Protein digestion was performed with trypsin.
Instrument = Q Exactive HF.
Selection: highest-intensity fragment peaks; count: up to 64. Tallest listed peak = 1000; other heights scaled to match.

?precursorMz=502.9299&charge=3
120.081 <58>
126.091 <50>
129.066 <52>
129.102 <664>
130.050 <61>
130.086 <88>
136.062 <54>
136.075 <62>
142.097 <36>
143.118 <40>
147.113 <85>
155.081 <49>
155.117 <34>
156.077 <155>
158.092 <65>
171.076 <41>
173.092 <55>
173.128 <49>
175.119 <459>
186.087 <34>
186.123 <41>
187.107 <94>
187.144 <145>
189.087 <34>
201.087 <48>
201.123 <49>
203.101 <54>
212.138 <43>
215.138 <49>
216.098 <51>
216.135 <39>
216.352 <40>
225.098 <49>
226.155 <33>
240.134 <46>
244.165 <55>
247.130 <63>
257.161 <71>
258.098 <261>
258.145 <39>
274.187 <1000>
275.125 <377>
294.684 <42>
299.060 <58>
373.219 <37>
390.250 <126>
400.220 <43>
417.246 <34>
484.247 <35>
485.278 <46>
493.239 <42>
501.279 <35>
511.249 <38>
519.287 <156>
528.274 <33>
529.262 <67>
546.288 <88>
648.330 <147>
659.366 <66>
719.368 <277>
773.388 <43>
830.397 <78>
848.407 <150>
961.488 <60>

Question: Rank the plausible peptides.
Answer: {"KTTSQLEAEESKR": 0.99}

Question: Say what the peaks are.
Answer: 158.09 -> y1-NH3, 175.12 -> y1, 212.14 -> b2-H2O, 373.22 -> y3-NH3, 390.25 -> y3, 400.22 -> b4-H2O, 501.28 -> y4-H2O, 519.29 -> y4, 528.27 -> b5-H2O, 529.26 -> b5-NH3, 546.29 -> b5, 648.33 -> y5, 659.37 -> b6, 719.37 -> y6, 830.40 -> y7-H2O, 848.41 -> y7, 961.49 -> y8

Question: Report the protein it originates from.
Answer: Uncharacterized protein (CNMCM8927_003704, A0AAN6BSA3, Aspergillus lentulus), residues 121 to 133 (not unique: other genes encoding it, 3).

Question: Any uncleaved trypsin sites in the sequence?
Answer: Missed cleavage count: 2; located after K1 and K12.

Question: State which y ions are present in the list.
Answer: y1, y3, y4, y5, y6, y7 and y8.